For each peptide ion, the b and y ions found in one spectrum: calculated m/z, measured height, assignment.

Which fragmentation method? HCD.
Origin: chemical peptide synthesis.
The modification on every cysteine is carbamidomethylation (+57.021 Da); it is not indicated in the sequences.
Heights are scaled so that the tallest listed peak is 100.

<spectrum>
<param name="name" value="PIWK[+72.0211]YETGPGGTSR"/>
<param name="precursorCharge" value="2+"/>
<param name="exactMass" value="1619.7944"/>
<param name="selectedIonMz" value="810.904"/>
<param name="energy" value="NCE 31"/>
<mz_array>175.119 211.144 262.151 363.199 397.223 420.220 574.294 597.340 631.316 732.363 760.403 861.406 889.445 1024.469 1047.515 1201.589 1224.585 1258.610 1410.665 1523.749</mz_array>
<intensity_array>47 100 11 18 23 25 15 28 38 37 2 41 3 54 3 1 38 6 29 6</intensity_array>
<annotation>"y1+" "b2+" "y2+" "y3+" "b3+" "y4+" "y6+" "b4+" "y7+" "y8+" "b5+" "y9+" "b6+" "y10+" "b8+" "b10+" "y11+" "b11+" "y12+" "y13+"</annotation>
</spectrum>

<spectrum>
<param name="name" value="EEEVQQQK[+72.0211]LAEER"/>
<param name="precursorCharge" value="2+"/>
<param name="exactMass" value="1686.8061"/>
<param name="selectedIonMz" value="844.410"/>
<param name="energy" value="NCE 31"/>
<mz_array>175.119 259.092 304.162 388.135 433.204 487.203 504.241 592.793 601.312 615.262 617.325 628.312 715.368 817.441 945.500 1071.495 1073.559 1184.579 1201.617 1300.686</mz_array>
<intensity_array>100 40 81 80 36 15 65 7 24 3 39 9 12 32 32 6 39 14 53 1</intensity_array>
<annotation>"y1+" "b2+" "y2+" "b3+" "y3+" "b4+" "y4+" "b9++" "y9++" "b5+" "y5+" "b10++" "y11++" "y6+" "y7+" "b8+" "y8+" "b9+" "y9+" "y10+"</annotation>
</spectrum>

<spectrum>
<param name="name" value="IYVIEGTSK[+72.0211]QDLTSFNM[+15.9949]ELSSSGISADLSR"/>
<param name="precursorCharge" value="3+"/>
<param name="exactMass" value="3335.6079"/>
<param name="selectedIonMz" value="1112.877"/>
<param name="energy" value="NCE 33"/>
<mz_array>175.119 262.151 277.155 375.235 376.223 490.262 561.299 618.350 648.331 761.415 818.437 905.469 992.501 1079.533 1192.617 1288.607 1321.659 1424.661 1582.738</mz_array>
<intensity_array>34 15 65 36 43 14 12 7 64 18 41 30 62 100 42 7 22 20 10</intensity_array>
<annotation>"y1+" "y2+" "b2+" "y3+" "b3+" "y4+" "y5+" "b5+" "y6+" "y7+" "y8+" "y9+" "y10+" "y11+" "y12+" "b23++" "y13+" "y26++" "y15+"</annotation>
</spectrum>

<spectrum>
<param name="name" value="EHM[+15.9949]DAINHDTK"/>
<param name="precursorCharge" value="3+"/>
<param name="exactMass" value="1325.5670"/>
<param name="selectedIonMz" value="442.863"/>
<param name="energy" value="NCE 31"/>
<mz_array>147.113 182.097 248.160 250.627 265.089 267.109 300.608 307.648 363.187 364.190 414.144 457.222 500.246 529.171 530.740 540.214 599.269 600.208 614.289 713.292 727.373 798.410 913.437</mz_array>
<intensity_array>36 1 100 15 1 20 6 9 14 16 4 4 20 9 8 9 14 11 30 1 6 2 5</intensity_array>
<annotation>"y1+" "y3++" "y2+" "y4++" "b4++" "b2+" "b5++" "y5++" "y3+" "y6++" "b3+" "y8++" "y4+" "b4+" "y9++" "b9++" "y10++" "b5+" "y5+" "b6+" "y6+" "y7+" "y8+"</annotation>
</spectrum>

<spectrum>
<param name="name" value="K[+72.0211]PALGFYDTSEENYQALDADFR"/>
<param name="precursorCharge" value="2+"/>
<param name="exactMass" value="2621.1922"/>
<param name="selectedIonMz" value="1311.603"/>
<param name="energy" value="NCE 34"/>
<mz_array>175.119 298.176 322.187 369.213 437.214 482.297 508.251 623.278 736.362 807.400 935.458 1098.521 1658.729 1773.756</mz_array>
<intensity_array>14 26 100 86 3 6 27 9 5 9 6 4 5 5</intensity_array>
<annotation>"y1+" "b2+" "y2+" "b3+" "y3+" "b4+" "y4+" "y5+" "y6+" "y7+" "y8+" "y9+" "y14+" "y15+"</annotation>
</spectrum>

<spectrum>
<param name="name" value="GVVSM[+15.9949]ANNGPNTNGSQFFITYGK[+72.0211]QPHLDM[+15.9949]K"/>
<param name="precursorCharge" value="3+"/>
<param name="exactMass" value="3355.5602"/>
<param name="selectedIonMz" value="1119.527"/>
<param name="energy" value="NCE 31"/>
<mz_array>147.113 157.097 205.091 256.166 294.148 343.198 409.175 490.233 522.259 542.776 561.270 571.287 652.819 659.318 675.313 703.343 756.371 759.885 789.356 833.419 846.377 884.429 906.953 1057.473 1084.546 1100.031 1141.567 1150.554 1158.521 1256.102 1284.613 1304.630 1329.585 1341.635 1349.632 1398.656 1405.678 1434.174 1518.762 1544.676 1665.830 1812.899</mz_array>
<intensity_array>6 39 16 22 35 16 8 16 19 7 19 7 26 6 10 22 100 15 17 14 36 6 1 7 3 12 40 7 17 26 47 14 2 28 4 18 32 13 5 6 5 5</intensity_array>
<annotation>"y1+" "b2+" "y3++" "b3+" "y2+" "b4+" "y3+" "b5+" "y4+" "y8++" "b6+" "y9++" "y10++" "y5+" "b7+" "y11++" "y6+" "y12++" "b8+" "y13++" "b9+" "y7+" "y14++" "b11+" "y8+" "y18++" "y9+" "y19++" "b12+" "y21++" "y22++" "y10+" "b14+" "y23++" "b25++" "y24++" "y11+" "y25++" "y12+" "b16+" "y13+" "y14+"</annotation>
</spectrum>

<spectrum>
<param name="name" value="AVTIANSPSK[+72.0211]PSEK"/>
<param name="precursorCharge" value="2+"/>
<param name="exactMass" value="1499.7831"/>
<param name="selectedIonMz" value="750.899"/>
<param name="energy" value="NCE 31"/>
<mz_array>147.113 171.113 272.160 276.155 363.187 422.724 456.282 460.240 523.262 570.325 613.325 657.357 747.388 844.441 931.473 1116.553 1229.637</mz_array>
<intensity_array>35 20 62 17 9 11 9 100 17 2 11 1 7 34 19 22 3</intensity_array>
<annotation>"y1+" "b2+" "b3+" "y2+" "y3+" "y7++" "b5+" "y4+" "y9++" "b6+" "b12++" "b7+" "y6+" "y7+" "y8+" "y10+" "y11+"</annotation>
</spectrum>

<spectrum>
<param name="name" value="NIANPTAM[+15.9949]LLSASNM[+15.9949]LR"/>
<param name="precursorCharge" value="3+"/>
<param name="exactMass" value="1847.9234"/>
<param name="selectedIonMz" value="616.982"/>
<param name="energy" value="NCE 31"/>
<mz_array>175.119 228.134 288.203 299.171 413.214 510.267 549.281 584.297 611.315 636.313 670.339 682.352 707.350 718.865 794.383 829.387 907.467 942.471 1238.623</mz_array>
<intensity_array>100 53 79 13 12 2 12 7 14 45 5 16 32 11 65 8 19 13 5</intensity_array>
<annotation>"y1+" "b2+" "y2+" "b3+" "b4+" "b5+" "y4+" "y10++" "b6+" "y5+" "y12++" "b7+" "y6+" "y13++" "y7+" "b8+" "y8+" "b9+" "y11+"</annotation>
</spectrum>

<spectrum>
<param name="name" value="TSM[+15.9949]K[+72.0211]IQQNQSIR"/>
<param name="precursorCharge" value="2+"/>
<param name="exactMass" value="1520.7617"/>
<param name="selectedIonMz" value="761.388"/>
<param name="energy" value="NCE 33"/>
<mz_array>175.119 189.087 288.203 336.122 375.235 503.294 536.238 617.337 649.323 745.395 873.454 986.538 1186.654</mz_array>
<intensity_array>41 4 9 9 13 9 22 23 7 42 100 52 26</intensity_array>
<annotation>"y1+" "b2+" "y2+" "b3+" "y3+" "y4+" "b4+" "y5+" "b5+" "y6+" "y7+" "y8+" "y9+"</annotation>
</spectrum>

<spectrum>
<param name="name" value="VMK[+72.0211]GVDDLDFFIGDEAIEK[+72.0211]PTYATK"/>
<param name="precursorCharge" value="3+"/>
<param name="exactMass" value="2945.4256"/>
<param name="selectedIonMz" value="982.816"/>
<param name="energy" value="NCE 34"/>
<mz_array>147.113 231.116 248.160 319.198 431.232 440.742 482.261 488.254 523.247 583.309 587.322 596.781 670.316 680.361 702.349 726.858 817.376 880.477 930.460 1009.520 1045.487 1122.604 1192.555 1193.641 1339.624 1437.711 1494.732 1607.816</mz_array>
<intensity_array>10 1 14 18 14 3 13 10 3 5 11 3 2 100 5 2 9 39 7 42 34 27 16 12 14 6 17 3</intensity_array>
<annotation>"y1+" "b2+" "y2+" "y3+" "b3+" "y7++" "y4+" "b4+" "b9++" "y5+" "b5+" "b10++" "b11++" "y6+" "b6+" "b12++" "b7+" "y7+" "b8+" "y8+" "b9+" "y9+" "b10+" "y10+" "b11+" "y12+" "y13+" "y14+"</annotation>
</spectrum>